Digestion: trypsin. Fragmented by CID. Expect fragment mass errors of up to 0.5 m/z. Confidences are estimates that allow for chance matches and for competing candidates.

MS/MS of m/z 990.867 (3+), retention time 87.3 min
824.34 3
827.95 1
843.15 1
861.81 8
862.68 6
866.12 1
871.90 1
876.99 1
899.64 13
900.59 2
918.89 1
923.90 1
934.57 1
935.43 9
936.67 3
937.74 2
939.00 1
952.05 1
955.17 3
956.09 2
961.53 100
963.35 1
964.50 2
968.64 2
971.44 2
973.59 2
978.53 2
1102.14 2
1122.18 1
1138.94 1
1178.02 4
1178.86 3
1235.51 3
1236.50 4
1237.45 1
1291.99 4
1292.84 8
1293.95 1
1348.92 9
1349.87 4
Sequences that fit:
1. ELAAKPDVDGFLVGGASLKPEFIDIINAA - 75%
Observed mass: 2969.579 Da
Peak assignments:
- 861.81: b(25)^3+ or b(18)-H2O^2+
- 899.64: b(26)^3+
- 935.43: b(19)^2+
- 961.53: b(28)^3+
- 1348.92: b(26)^2+